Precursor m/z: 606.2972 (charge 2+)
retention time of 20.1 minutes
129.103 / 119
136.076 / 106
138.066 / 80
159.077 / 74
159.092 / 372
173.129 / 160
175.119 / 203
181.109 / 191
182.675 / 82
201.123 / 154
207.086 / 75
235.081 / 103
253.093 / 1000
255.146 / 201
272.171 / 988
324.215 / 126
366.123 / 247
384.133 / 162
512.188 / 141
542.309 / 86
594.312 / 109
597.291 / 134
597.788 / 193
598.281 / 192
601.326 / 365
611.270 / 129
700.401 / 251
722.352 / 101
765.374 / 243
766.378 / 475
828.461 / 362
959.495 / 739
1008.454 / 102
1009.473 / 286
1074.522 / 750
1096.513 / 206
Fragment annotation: 253.093 b2, 272.171 y2, 1074.522 y9, 959.495 y8, 601.326 y5, 828.461 y7, 700.401 y6, 366.123 b3-H2O, 175.119 y1, 255.146 y2-NH3, 597.788 p-NH3²⁺, 384.133 b3, 173.129 internal VT-CO, 201.123 internal VT, 512.188 b4, 597.291 p-H2O²⁺, 611.270 b5, 235.081 b2-H2O
Match: HDMQVTVEPR [99%]
Elemental formula: C50H82N16O17S; Calculated mass: 1210.5765 Da; Intensity explained: 67%; Cleavages seen: 7 of 9; From protein: Transcriptional regulatory protein RstA (rstA, P52108); Position in protein: 24-33; Protein's organism: Escherichia coli; Residues the ladder does not order: T6-E8

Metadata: Organisms in this study: Escherichia coli and Saccharomyces cerevisiae. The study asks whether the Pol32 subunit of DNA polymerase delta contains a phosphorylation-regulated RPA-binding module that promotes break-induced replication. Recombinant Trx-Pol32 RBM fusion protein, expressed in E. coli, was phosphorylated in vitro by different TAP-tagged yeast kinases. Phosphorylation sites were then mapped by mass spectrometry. Sample conditions: material: recombinant Trx-Pol32 RBM (aa 248-264) fusion protein expressed in E. coli; treatment: in vitro kinase reaction with TAP-tagged Cdc7. Proteolytic enzyme: trypsin. Fragmentation: HCD; instrument: Orbitrap Exploris 480.